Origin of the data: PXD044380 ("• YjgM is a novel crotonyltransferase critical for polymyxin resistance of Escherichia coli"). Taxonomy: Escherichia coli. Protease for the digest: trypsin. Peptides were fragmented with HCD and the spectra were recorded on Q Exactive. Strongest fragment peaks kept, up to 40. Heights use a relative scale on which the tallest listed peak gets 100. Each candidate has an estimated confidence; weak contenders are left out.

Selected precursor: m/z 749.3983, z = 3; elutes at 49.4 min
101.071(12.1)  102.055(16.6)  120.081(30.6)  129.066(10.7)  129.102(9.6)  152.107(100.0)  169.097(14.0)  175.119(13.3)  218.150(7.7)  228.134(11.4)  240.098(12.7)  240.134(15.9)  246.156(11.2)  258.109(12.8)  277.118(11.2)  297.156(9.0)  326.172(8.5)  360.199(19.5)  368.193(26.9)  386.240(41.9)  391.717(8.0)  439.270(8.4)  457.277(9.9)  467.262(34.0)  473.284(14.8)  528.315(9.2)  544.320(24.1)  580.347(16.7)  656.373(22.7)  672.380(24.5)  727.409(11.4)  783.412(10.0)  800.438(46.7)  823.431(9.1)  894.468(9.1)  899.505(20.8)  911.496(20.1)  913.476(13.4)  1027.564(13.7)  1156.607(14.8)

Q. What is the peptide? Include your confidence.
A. PAAGAVINEAK(cr)EQVQQALNAR (90%)

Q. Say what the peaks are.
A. y1+ = 175.12, y2+ = 246.16, y3+ = 360.20, y4+ = 473.28, y5+ = 544.32, y6+ = 672.38, y7+ = 800.44, y8+ = 899.51, y9+ = 1027.56, y10+ = 1156.61, b2+ = 169.10, b3+ = 240.13, b4+ = 297.16, b5+ = 368.19, b6+ = 467.26, b7+ = 580.35, b9+ = 823.43, b10+ = 894.47, y7-NH3+ = 783.41, AG internal = 129.07, IN internal = 228.13, EQ-H2O internal = 240.10, EQ internal = 258.11, K(cr)E internal = 326.17, Imm-Q = 101.07, Imm-E = 102.06

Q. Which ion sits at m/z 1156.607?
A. m/z 1156.607 = y10+; the last 10 residues (EQVQQALNAR), charge 1+.

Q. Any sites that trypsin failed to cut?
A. No missed sites.